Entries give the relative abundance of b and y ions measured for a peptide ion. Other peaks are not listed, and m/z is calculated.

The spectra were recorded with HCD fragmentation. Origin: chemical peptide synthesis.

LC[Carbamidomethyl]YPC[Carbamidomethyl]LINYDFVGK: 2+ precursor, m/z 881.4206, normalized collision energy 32
274.122=1.00 <b_2>
1325.656=0.66 <y_11>
663.332=0.39 <y_11++>
842.404=0.33 <y_7>
955.488=0.22 <y_8>
204.134=0.20 <y_2>
1068.572=0.16 <y_9>
744.863=0.15 <y_12++>
1228.603=0.15 <y_10>
450.271=0.11 <y_4>
1488.719=0.10 <y_12>
728.361=0.10 <y_6>
437.185=0.10 <b_3>
565.298=0.10 <y_5>
303.203=0.09 <y_3>
534.238=0.05 <b_4>
807.353=0.03 <b_6>
147.113=0.03 <y_1>
614.805=0.02 <y_10++>
694.269=0.02 <b_5>
1197.543=0.01 <b_9>
920.437=0.01 <b_7>

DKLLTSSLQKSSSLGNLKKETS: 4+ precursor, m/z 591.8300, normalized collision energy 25
592.330=1.00 <y_5>
591.663=0.14 <b_17+++>
707.730=0.08 <y_20+++>
670.036=0.07 <y_19+++>
632.341=0.05 <y_18+++>
244.129=0.03 <b_2>
357.213=0.02 <b_3>
625.833=0.02 <y_12++>
106.050=0.01 <y_1>
582.317=0.01 <y_11++>
689.880=0.01 <y_13++>
598.658=0.01 <y_17+++>
470.297=0.01 <b_4>
948.008=0.01 <y_18++>
830.449=0.01 <b_16++>
688.375=0.01 <b_13++>
745.409=0.01 <b_7>
720.074=0.01 <b_20+++>
897.484=0.01 <y_17++>
410.232=0.01 <y_7++>
207.098=0.01 <y_2>
538.801=0.01 <y_10++>
569.648=0.01 <y_16+++>
986.552=0.01 <b_9>
464.235=0.01 <y_4>
438.743=0.01 <y_8++>
460.256=0.01 <y_13+++>

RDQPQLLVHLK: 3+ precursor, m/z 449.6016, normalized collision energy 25
400.194=1.00 <b_3>
609.408=0.70 <y_5>
722.492=0.69 <y_6>
625.305=0.52 <b_5>
496.324=0.41 <y_4>
313.156=0.29 <b_5++>
738.389=0.23 <b_6>
397.256=0.18 <y_3>
474.305=0.13 <y_8++>
369.698=0.12 <b_6++>
305.208=0.12 <y_5++>
272.135=0.09 <b_2>
249.127=0.08 <b_4++>
361.750=0.07 <y_6++>
544.304=0.06 <b_9++>
260.197=0.06 <y_2>
850.551=0.06 <y_7>
147.113=0.05 <y_1>
497.247=0.04 <b_4>
950.542=0.03 <b_8>
851.473=0.03 <b_7>
200.601=0.03 <b_3++>
600.846=0.03 <b_10++>
248.666=0.03 <y_4++>
426.240=0.03 <b_7++>
947.604=0.01 <y_8>
199.132=0.01 <y_3++>

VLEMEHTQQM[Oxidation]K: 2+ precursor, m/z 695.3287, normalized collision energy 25
589.252=1.00 <y_9++>
645.794=0.63 <y_10++>
213.160=0.58 <b_2>
788.372=0.55 <y_6>
1177.498=0.46 <y_9>
342.202=0.45 <b_3>
1048.455=0.35 <y_8>
917.415=0.34 <y_7>
651.313=0.34 <y_5>
524.731=0.31 <y_8++>
739.344=0.23 <b_6>
1096.509=0.20 <b_9>
294.148=0.19 <y_2>
968.451=0.17 <b_8>
602.285=0.15 <b_5>
550.265=0.15 <y_4>
147.113=0.15 <y_1>
840.392=0.14 <b_7>
1243.545=0.13 <b_10>
548.758=0.13 <b_9++>
473.243=0.09 <b_4>
422.207=0.09 <y_3>
622.276=0.07 <b_10++>
394.690=0.02 <y_6++>
459.211=0.02 <y_7++>
1290.582=0.01 <y_10>

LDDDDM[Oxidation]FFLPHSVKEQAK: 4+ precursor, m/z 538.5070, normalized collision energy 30
512.283=1.00 <y_9++>
642.359=0.42 <y_11++>
568.825=0.38 <y_10++>
715.893=0.32 <y_12++>
463.756=0.24 <y_8++>
904.438=0.23 <y_15++>
574.199=0.19 <b_5>
789.446=0.15 <y_7>
229.118=0.13 <b_2>
1023.558=0.11 <y_9>
721.234=0.11 <b_6>
147.113=0.10 <y_1>
702.414=0.05 <y_6>
926.505=0.04 <y_8>
846.924=0.04 <y_14++>
641.637=0.04 <y_16+++>
868.303=0.04 <b_7>
603.346=0.03 <y_5>
459.172=0.03 <b_4>
344.145=0.03 <b_3>
218.150=0.03 <y_2>
526.610=0.03 <y_13+++>
475.251=0.03 <y_4>
679.979=0.03 <y_17+++>
341.858=0.02 <y_9+++>
395.227=0.02 <y_7++>
346.208=0.02 <y_3>
564.952=0.02 <y_14+++>
379.552=0.01 <y_10+++>

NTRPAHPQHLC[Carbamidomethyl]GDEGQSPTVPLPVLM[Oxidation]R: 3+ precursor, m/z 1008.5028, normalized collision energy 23
841.496=1.00 <y_7>
943.422=0.91 <b_17++>
677.348=0.78 <b_6>
1092.006=0.75 <b_20++>
742.844=0.69 <b_13++>
1174.080=0.66 <y_21++>
899.906=0.62 <b_16++>
1138.665=0.53 <y_10>
807.366=0.39 <b_14++>
576.805=0.29 <b_10++>
1225.697=0.26 <y_11>
520.263=0.21 <b_9++>
1197.074=0.20 <b_22++>
631.360=0.20 <y_5>
902.459=0.20 <b_8>
372.199=0.19 <b_3>
1061.525=0.18 <y_19++>
1326.655=0.17 <y_24++>
656.820=0.16 <b_11++>
1042.472=0.13 <b_19++>
835.876=0.13 <b_15++>
1410.777=0.13 <y_13>
685.331=0.12 <b_12++>
540.289=0.11 <b_5>
940.565=0.10 <y_8>
569.836=0.10 <y_10++>
1039.518=0.09 <b_9>
1242.610=0.08 <y_22++>
1539.820=0.08 <y_14>
175.119=0.07 <y_1>
1295.135=0.07 <b_24++>
1871.899=0.07 <y_17>
435.238=0.06 <y_3>

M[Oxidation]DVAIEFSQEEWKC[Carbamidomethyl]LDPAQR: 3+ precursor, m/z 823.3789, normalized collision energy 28
471.267=1.00 <y_4>
362.138=0.90 <b_3>
1053.999=0.66 <y_17++>
961.939=0.55 <y_15++>
263.070=0.51 <b_2>
1018.481=0.45 <y_16++>
433.175=0.31 <b_4>
897.417=0.27 <y_14++>
859.409=0.20 <y_7>
1103.533=0.14 <y_18++>
987.504=0.08 <y_8>
546.259=0.08 <b_5>
175.119=0.08 <y_1>
586.294=0.08 <y_5>
1173.583=0.06 <y_9>
1161.047=0.06 <y_19++>
587.295=0.05 <y_9++>
780.367=0.04 <y_12++>
716.338=0.03 <y_11++>
699.378=0.03 <y_6>

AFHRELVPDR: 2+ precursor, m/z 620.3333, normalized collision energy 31
175.119=1.00 <y_1>
1065.548=0.75 <b_9>
853.468=0.40 <b_7>
387.199=0.27 <y_3>
728.394=0.21 <y_6>
511.281=0.13 <y_8++>
754.399=0.10 <b_6>
356.172=0.07 <b_3>

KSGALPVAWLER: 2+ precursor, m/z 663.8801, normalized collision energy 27
870.483=1.00 <y_7>
1198.658=0.37 <y_11>
457.277=0.35 <b_5>
1111.626=0.18 <y_10>
983.567=0.16 <y_8>
216.134=0.05 <b_2>
674.362=0.05 <y_5>
344.193=0.05 <b_4>
175.119=0.05 <y_1>
603.325=0.04 <y_4>
653.398=0.03 <b_7>
1152.641=0.03 <b_11>
1054.604=0.03 <y_9>
435.745=0.02 <y_7++>
773.430=0.02 <y_6>
417.246=0.02 <y_3>
724.435=0.02 <b_8>
910.515=0.02 <b_9>
1023.599=0.01 <b_10>
273.156=0.01 <b_3>
554.330=0.01 <b_6>
304.162=0.01 <y_2>
492.287=0.01 <y_8++>

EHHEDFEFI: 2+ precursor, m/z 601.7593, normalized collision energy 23
924.348=1.00 <b_7>
536.212=0.90 <b_8++>
279.170=0.58 <y_2>
462.678=0.38 <b_7++>
1071.417=0.36 <b_8>
132.102=0.22 <y_1>
795.306=0.12 <b_6>
648.237=0.06 <b_5>
398.156=0.04 <b_6++>
533.210=0.03 <b_4>
267.109=0.02 <b_2>
404.168=0.02 <b_3>
936.410=0.02 <y_7>
408.213=0.02 <y_3>
324.622=0.01 <b_5++>